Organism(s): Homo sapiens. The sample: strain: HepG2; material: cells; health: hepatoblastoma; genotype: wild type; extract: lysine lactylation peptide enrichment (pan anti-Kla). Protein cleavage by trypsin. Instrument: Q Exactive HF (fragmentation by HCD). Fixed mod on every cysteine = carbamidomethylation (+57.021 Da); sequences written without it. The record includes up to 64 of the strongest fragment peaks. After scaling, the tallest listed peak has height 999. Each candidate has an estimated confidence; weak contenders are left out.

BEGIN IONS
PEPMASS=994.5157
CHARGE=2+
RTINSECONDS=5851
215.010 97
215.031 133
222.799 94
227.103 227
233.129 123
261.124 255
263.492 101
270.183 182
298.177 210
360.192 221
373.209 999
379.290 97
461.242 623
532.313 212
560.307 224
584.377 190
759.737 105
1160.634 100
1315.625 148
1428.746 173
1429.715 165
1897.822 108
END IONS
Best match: K[Lactyl]PYVLNDLEAEASLPEK
Confidence: low, 40%
Runners-up: something else, low, 60%
Observed mass: 1987.017 Da
Identified fragments:
ion	m/z
internal-PE	227.103
internal-PY-CO	233.129
internal-PY	261.124
a2	270.183
b2	298.177
internal-PYV	360.192
y3	373.209
b3	461.242
a4	532.313
b4	560.307
y12	1315.625
y13	1428.746